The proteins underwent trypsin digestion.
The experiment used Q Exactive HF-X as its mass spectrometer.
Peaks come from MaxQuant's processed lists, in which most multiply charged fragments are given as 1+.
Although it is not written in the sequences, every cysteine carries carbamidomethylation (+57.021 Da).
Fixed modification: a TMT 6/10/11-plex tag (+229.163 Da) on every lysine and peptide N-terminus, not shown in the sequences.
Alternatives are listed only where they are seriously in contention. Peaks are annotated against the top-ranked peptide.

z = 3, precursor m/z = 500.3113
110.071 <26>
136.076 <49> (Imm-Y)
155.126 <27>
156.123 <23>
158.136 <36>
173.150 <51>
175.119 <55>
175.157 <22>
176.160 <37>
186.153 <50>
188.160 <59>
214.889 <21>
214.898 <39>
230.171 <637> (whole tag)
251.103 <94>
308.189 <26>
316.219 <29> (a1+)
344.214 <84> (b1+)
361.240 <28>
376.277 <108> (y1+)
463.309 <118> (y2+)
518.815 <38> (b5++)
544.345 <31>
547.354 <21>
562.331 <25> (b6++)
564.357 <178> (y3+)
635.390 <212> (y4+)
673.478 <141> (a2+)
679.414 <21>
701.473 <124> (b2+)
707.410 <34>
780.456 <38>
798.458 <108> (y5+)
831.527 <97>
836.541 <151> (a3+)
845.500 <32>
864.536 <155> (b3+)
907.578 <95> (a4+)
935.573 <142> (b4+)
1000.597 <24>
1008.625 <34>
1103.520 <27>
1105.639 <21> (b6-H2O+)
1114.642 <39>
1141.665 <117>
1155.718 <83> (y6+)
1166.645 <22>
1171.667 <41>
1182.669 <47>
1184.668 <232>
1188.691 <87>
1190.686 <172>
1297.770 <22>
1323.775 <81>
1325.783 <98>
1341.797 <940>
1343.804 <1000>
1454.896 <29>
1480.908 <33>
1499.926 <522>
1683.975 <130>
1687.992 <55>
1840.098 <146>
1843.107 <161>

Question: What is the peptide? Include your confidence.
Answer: NKYATSK
ID confidence: high, 99%

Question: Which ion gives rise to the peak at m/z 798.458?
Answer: At m/z 798.458 the ion is y5+, which denotes the last 5 residues (YATSK), charge 1+.

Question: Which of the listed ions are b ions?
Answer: b1, b2, b3, b4, b5 and b6.

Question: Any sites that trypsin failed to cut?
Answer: missed=1; after K2.

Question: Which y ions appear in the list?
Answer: y1, y2, y3, y4, y5 and y6.